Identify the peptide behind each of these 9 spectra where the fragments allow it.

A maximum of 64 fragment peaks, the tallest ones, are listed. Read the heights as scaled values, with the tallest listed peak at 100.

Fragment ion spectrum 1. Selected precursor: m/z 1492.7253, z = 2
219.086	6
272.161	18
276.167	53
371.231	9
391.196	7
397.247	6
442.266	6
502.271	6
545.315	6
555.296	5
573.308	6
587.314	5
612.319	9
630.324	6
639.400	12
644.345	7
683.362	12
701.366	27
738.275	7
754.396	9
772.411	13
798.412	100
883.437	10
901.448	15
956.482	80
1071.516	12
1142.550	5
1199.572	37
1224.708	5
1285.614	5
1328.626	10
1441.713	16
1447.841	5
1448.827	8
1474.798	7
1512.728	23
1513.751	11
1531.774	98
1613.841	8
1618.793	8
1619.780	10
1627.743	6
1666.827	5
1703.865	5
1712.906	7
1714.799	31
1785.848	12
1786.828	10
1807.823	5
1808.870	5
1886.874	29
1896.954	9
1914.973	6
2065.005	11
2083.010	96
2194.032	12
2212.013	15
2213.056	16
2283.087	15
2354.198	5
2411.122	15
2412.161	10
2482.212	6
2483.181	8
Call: TGIVMAGAAEPVTASDALEGADGTPGGPVDTR at M+1 (99%)
Protein's organism: Streptomyces rimosus
Order not fixed by the main ion series: T1-I3, P11-V12, G23-T24, P28-V29, T31-R32
Fragment ions:
219.086	6	none
272.161	18	b3
276.167	53	y2
371.231	9	b4
391.196	7	y3
397.247	6	none
442.266	6	none
502.271	6	b5
545.315	6	a6
555.296	5	b6-H2O
573.308	6	b6
587.314	5	y5
612.319	9	b7-H2O
630.324	6	b7
639.400	12	none
644.345	7	y6
683.362	12	b8-H2O
701.366	27	b8
738.275	7	none
754.396	9	b9-H2O
772.411	13	b9
798.412	100	y8
883.437	10	b10-H2O
901.448	15	b10
956.482	80	y10
1071.516	12	y11
1142.550	5	y12
1199.572	37	y13
1224.708	5	none
1285.614	5	none
1328.626	10	y14
1441.713	16	y15
1447.841	5	none
1448.827	8	none
1474.798	7	none
1512.728	23	y16
1513.751	11	none
1531.774	98	none
1613.841	8	none
1618.793	8	none
1619.780	10	none
1627.743	6	y17
1666.827	5	none
1703.865	5	none
1712.906	7	none
1714.799	31	y18
1785.848	12	y19
1786.828	10	none
1807.823	5	none
1808.870	5	none
1886.874	29	y20
1896.954	9	none
1914.973	6	none
2065.005	11	y22-H2O
2083.010	96	y22
2194.032	12	y23-H2O
2212.013	15	y23
2213.056	16	none
2283.087	15	b25
2354.198	5	none
2411.122	15	y26
2412.161	10	none
2482.212	6	y27
2483.181	8	none

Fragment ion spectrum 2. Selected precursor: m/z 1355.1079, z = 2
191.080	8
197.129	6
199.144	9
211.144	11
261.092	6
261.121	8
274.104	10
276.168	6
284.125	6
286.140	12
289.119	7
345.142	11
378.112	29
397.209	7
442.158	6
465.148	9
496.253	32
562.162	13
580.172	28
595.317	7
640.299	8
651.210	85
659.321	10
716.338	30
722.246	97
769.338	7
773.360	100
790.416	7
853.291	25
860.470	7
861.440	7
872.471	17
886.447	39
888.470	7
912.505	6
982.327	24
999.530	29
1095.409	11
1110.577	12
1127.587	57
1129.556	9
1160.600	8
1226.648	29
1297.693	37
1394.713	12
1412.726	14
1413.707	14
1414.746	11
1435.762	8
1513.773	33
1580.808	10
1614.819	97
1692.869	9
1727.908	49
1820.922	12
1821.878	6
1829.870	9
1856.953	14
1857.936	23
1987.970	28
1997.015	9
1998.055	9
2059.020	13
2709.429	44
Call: C[+39.9949]YASDAAMEITTDAVQLLGGYGYTR (70%)
Fragment ions:
191.080	8	none
197.129	6	none
199.144	9	none
211.144	11	none
261.092	6	ME internal
261.121	8	none
274.104	10	ASD internal
276.168	6	y2
284.125	6	none
286.140	12	DAV internal
289.119	7	none
345.142	11	ASDA internal
378.112	29	b3
397.209	7	none
442.158	6	none
465.148	9	b4
496.253	32	y4
562.162	13	b5-H2O
580.172	28	b5
595.317	7	none
640.299	8	none
651.210	85	b6
659.321	10	y5
716.338	30	y6
722.246	97	b7
769.338	7	none
773.360	100	y7
790.416	7	none
853.291	25	b8
860.470	7	none
861.440	7	none
872.471	17	none
886.447	39	y8
888.470	7	none
912.505	6	none
982.327	24	b9
999.530	29	y9
1095.409	11	b10
1110.577	12	none
1127.587	57	y10
1129.556	9	none
1160.600	8	none
1226.648	29	y11
1297.693	37	y12
1394.713	12	y13-H2O
1412.726	14	y13
1413.707	14	none
1414.746	11	none
1435.762	8	none
1513.773	33	y14
1580.808	10	none
1614.819	97	y15
1692.869	9	none
1727.908	49	y16
1820.922	12	none
1821.878	6	none
1829.870	9	none
1856.953	14	y17
1857.936	23	none
1987.970	28	y18
1997.015	9	none
1998.055	9	none
2059.020	13	y19
2709.429	44	none

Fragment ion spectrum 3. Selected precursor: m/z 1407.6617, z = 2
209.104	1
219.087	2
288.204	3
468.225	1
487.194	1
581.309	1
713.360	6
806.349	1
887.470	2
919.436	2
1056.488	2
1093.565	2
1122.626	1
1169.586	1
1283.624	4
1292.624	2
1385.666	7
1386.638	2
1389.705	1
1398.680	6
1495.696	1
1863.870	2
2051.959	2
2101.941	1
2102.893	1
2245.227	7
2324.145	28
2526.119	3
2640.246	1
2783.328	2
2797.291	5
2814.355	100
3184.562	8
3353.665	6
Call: TWSDAALSTSSLTAEEFEANREELR at M+1 (60%)
Fragment ions:
209.104	1	none
219.087	2	none
288.204	3	y2
468.225	1	none
487.194	1	none
581.309	1	none
713.360	6	none
806.349	1	none
887.470	2	y7
919.436	2	none
1056.488	2	none
1093.565	2	none
1122.626	1	none
1169.586	1	none
1283.624	4	none
1292.624	2	y10
1385.666	7	none
1386.638	2	none
1389.705	1	none
1398.680	6	none
1495.696	1	none
1863.870	2	y16-NH3
2051.959	2	y18-NH3
2101.941	1	none
2102.893	1	none
2245.227	7	none
2324.145	28	y21
2526.119	3	b23
2640.246	1	none
2783.328	2	none
2797.291	5	none
2814.355	100	none
3184.562	8	none
3353.665	6	none

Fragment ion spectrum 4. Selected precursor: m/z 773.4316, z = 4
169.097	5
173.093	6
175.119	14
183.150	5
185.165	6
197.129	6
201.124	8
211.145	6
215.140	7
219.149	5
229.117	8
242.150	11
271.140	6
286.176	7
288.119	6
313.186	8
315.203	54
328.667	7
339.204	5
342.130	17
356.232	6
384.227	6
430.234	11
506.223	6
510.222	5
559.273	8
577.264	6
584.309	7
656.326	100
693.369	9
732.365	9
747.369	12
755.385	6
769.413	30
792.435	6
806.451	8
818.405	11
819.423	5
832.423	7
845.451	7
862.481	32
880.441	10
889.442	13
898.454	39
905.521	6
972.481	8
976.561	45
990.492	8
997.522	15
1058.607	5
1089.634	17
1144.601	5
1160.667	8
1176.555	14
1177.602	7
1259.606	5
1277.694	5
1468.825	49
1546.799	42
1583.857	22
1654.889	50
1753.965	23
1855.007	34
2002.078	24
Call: IPGDRPAVVALFTVAN[+0.9840]GRPLTVIATNEAAR (80%)
Fragment ions:
169.097	5	none
173.093	6	none
175.119	14	y1
183.150	5	a2
185.165	6	none
197.129	6	none
201.124	8	none
211.145	6	b2
215.140	7	none
219.149	5	none
229.117	8	none
242.150	11	none
271.140	6	none
286.176	7	IAT internal
288.119	6	none
313.186	8	none
315.203	54	none
328.667	7	none
339.204	5	none
342.130	17	none
356.232	6	none
384.227	6	none
430.234	11	none
506.223	6	none
510.222	5	none
559.273	8	none
577.264	6	none
584.309	7	none
656.326	100	none
693.369	9	none
732.365	9	y7
747.369	12	none
755.385	6	none
769.413	30	none
792.435	6	y15++
806.451	8	b8
818.405	11	none
819.423	5	none
832.423	7	none
845.451	7	y8
862.481	32	none
880.441	10	none
889.442	13	none
898.454	39	none
905.521	6	b9
972.481	8	none
976.561	45	b10
990.492	8	none
997.522	15	none
1058.607	5	none
1089.634	17	none
1144.601	5	none
1160.667	8	none
1176.555	14	none
1177.602	7	none
1259.606	5	none
1277.694	5	none
1468.825	49	y14
1546.799	42	none
1583.857	22	y15
1654.889	50	y16
1753.965	23	y17
1855.007	34	y18
2002.078	24	y19

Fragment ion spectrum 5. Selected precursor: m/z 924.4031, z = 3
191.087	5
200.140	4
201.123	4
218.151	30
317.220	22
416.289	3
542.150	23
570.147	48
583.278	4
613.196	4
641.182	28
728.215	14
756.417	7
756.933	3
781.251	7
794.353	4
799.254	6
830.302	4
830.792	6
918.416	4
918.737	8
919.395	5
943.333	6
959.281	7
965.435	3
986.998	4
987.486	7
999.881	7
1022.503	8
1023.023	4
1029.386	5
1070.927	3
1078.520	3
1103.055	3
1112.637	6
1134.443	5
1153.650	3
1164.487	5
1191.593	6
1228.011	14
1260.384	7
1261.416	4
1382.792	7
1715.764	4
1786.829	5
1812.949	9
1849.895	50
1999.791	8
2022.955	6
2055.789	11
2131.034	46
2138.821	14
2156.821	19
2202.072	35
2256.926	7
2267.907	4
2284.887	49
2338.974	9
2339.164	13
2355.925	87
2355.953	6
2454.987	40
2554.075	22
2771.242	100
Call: C[+39.9949]C[+57.0215]EHASAC[+57.0215]WDENRPELGTQAVVAK (70%)
Fragment ions:
191.087	5	none
200.140	4	y2-H2O
201.123	4	y2-NH3
218.151	30	y2
317.220	22	y3
416.289	3	y4
542.150	23	a4
570.147	48	b4
583.278	4	none
613.196	4	none
641.182	28	b5
728.215	14	b6
756.417	7	y14++
756.933	3	none
781.251	7	b7-H2O
794.353	4	none
799.254	6	b7
830.302	4	b13++
830.792	6	none
918.416	4	precursor-H2O+++
918.737	8	precursor-NH3+++
919.395	5	none
943.333	6	b15++
959.281	7	b8
965.435	3	none
986.998	4	y17++
987.486	7	none
999.881	7	b16++
1022.503	8	y18++
1023.023	4	none
1029.386	5	none
1070.927	3	none
1078.520	3	none
1103.055	3	none
1112.637	6	y11
1134.443	5	b19-NH3++
1153.650	3	none
1164.487	5	none
1191.593	6	none
1228.011	14	b21++
1260.384	7	b10
1261.416	4	none
1382.792	7	y13
1715.764	4	none
1786.829	5	none
1812.949	9	y16
1849.895	50	none
1999.791	8	none
2022.955	6	none
2055.789	11	b17
2131.034	46	y19
2138.821	14	b18-H2O
2156.821	19	b18
2202.072	35	y20
2256.926	7	none
2267.907	4	none
2284.887	49	b19
2338.974	9	none
2339.164	13	y21
2355.925	87	b20
2355.953	6	none
2454.987	40	b21
2554.075	22	b22
2771.242	100	none

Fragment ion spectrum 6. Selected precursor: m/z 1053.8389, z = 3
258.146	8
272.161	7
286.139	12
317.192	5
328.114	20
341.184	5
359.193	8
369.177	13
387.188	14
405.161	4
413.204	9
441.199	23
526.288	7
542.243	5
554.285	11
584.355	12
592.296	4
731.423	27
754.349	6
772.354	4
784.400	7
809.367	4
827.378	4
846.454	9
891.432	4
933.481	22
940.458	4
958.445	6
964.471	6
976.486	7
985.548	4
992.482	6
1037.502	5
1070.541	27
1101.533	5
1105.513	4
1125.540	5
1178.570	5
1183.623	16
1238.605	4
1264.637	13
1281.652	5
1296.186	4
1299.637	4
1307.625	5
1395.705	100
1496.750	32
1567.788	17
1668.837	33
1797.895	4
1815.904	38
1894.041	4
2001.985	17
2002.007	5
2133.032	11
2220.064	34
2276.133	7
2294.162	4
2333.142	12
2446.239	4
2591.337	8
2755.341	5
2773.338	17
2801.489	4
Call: N[+0.9840]GLTPDDLISMWFTATPDLHSDFPAVAAR (90%)
Protein's organism: Streptomyces rimosus
Order not fixed by the main ion series: N1-L3, P5-D7, P17-D18, P24-V26, A27-R29
Fragment ions:
258.146	8	a3
272.161	7	GLT internal
286.139	12	b3
317.192	5	y3
328.114	20	PDD internal
341.184	5	none
359.193	8	a4
369.177	13	b4-H2O
387.188	14	b4
405.161	4	SMW internal
413.204	9	none
441.199	23	PDDL internal
526.288	7	none
542.243	5	none
554.285	11	PDDLI internal
584.355	12	y6
592.296	4	none
731.423	27	y7
754.349	6	none
772.354	4	none
784.400	7	y15++
809.367	4	b8-H2O
827.378	4	b8
846.454	9	y8
891.432	4	none
933.481	22	y9
940.458	4	b9
958.445	6	none
964.471	6	none
976.486	7	none
985.548	4	none
992.482	6	y18-H2O++
1037.502	5	none
1070.541	27	y10
1101.533	5	y20-H2O++
1105.513	4	b20-NH3++
1125.540	5	none
1178.570	5	none
1183.623	16	y11
1238.605	4	none
1264.637	13	none
1281.652	5	none
1296.186	4	none
1299.637	4	none
1307.625	5	none
1395.705	100	y13
1496.750	32	y14
1567.788	17	y15
1668.837	33	y16
1797.895	4	y17-H2O
1815.904	38	y17
1894.041	4	none
2001.985	17	y18
2002.007	5	none
2133.032	11	y19
2220.064	34	y20
2276.133	7	none
2294.162	4	none
2333.142	12	y21
2446.239	4	y22
2591.337	8	none
2755.341	5	y25-H2O
2773.338	17	y25
2801.489	4	none

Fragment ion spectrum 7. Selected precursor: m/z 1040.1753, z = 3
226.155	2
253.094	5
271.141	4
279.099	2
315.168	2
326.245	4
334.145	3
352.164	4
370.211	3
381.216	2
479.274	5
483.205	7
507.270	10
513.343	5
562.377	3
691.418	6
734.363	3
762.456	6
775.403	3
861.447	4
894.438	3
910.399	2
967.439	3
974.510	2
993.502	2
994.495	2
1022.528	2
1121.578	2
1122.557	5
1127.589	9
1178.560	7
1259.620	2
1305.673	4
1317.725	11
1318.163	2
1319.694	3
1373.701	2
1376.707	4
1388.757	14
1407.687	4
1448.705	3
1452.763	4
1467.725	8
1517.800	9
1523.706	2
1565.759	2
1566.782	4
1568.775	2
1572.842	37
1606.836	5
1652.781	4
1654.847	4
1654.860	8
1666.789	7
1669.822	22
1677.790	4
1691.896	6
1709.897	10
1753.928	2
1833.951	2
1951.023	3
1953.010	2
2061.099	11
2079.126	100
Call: HDVMPAC[+57.0215]VGPVTALPLEAHEVTTYQPER at M+1 (90%)
Protein's organism: Streptomyces rimosus
Order not fixed by the main ion series: H1-D2, P5-V8, G9-L14, P15-A18, T22-P26, E27-R28
Fragment ions:
226.155	2	none
253.094	5	b2
271.141	4	none
279.099	2	none
315.168	2	none
326.245	4	none
334.145	3	none
352.164	4	b3
370.211	3	none
381.216	2	none
479.274	5	none
483.205	7	b4
507.270	10	none
513.343	5	none
562.377	3	none
691.418	6	none
734.363	3	none
762.456	6	none
775.403	3	none
861.447	4	none
894.438	3	y7
910.399	2	b8
967.439	3	none
974.510	2	none
993.502	2	y8
994.495	2	none
1022.528	2	none
1121.578	2	none
1122.557	5	y9
1127.589	9	none
1178.560	7	none
1259.620	2	y10
1305.673	4	none
1317.725	11	none
1318.163	2	y24++
1319.694	3	none
1373.701	2	none
1376.707	4	none
1388.757	14	none
1407.687	4	b26++
1448.705	3	b14
1452.763	4	none
1467.725	8	none
1517.800	9	none
1523.706	2	none
1565.759	2	none
1566.782	4	none
1568.775	2	none
1572.842	37	none
1606.836	5	none
1652.781	4	y14-NH3
1654.847	4	none
1654.860	8	none
1666.789	7	none
1669.822	22	y14
1677.790	4	none
1691.896	6	none
1709.897	10	none
1753.928	2	none
1833.951	2	none
1951.023	3	none
1953.010	2	none
2061.099	11	none
2079.126	100	none

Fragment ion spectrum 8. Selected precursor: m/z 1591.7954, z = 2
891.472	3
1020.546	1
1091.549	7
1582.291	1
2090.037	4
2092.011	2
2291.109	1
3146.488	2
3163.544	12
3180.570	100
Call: RIEELHLETQNAQAQVNDAEPSYAGLGAR at M+2 (55%)
Fragment ions:
891.472	3	y9
1020.546	1	b8
1091.549	7	y11
1582.291	1	precursor-NH3++
2090.037	4	b18
2092.011	2	none
2291.109	1	none
3146.488	2	none
3163.544	12	none
3180.570	100	precursor

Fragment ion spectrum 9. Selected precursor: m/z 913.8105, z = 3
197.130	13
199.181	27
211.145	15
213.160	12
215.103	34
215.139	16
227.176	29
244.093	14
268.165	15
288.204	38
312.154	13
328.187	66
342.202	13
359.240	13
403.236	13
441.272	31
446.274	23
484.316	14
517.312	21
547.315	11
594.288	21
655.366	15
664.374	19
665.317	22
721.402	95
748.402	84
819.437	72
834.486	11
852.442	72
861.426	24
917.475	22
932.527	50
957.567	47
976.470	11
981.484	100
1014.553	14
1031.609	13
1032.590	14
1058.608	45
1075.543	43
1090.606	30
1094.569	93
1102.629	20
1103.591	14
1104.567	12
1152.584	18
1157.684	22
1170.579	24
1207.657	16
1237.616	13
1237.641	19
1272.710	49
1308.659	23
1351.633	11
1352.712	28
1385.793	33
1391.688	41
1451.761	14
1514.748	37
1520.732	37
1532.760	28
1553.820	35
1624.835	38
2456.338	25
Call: ILGTVLENADGSFNTLLEMGFASAIR (99%)
Protein's organism: Streptomyces rimosus
Order not fixed by the main ion series: G3-V5, L6-T15, I25-R26
Fragment ions:
197.130	13	none
199.181	27	a2
211.145	15	none
213.160	12	none
215.103	34	none
215.139	16	none
227.176	29	b2
244.093	14	ADG internal
268.165	15	none
288.204	38	y2
312.154	13	none
328.187	66	none
342.202	13	VLE internal
359.240	13	y3
403.236	13	none
441.272	31	none
446.274	23	y4
484.316	14	b5
517.312	21	y5
547.315	11	none
594.288	21	none
655.366	15	none
664.374	19	y6
665.317	22	none
721.402	95	y7
748.402	84	none
819.437	72	none
834.486	11	none
852.442	72	y8
861.426	24	none
917.475	22	none
932.527	50	none
957.567	47	none
976.470	11	none
981.484	100	y9
1014.553	14	none
1031.609	13	none
1032.590	14	none
1058.608	45	none
1075.543	43	none
1090.606	30	none
1094.569	93	y10
1102.629	20	none
1103.591	14	none
1104.567	12	none
1152.584	18	b12-H2O
1157.684	22	none
1170.579	24	none
1207.657	16	y11
1237.616	13	none
1237.641	19	none
1272.710	49	none
1308.659	23	none
1351.633	11	none
1352.712	28	none
1385.793	33	none
1391.688	41	none
1451.761	14	none
1514.748	37	b15-H2O
1520.732	37	none
1532.760	28	b15
1553.820	35	none
1624.835	38	none
2456.338	25	none

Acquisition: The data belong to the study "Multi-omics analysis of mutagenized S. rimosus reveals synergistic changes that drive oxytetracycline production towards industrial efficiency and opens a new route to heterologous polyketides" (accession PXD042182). The sample comes from Streptomyces rimosus subsp. rimosus. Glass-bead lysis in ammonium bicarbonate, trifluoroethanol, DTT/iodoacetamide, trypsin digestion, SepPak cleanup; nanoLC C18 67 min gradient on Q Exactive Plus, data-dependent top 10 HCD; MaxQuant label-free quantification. The sample was digested using trypsin. These are deconvoluted peaks, so an ion of higher charge, the precursor included, can appear at its 1+ m/z.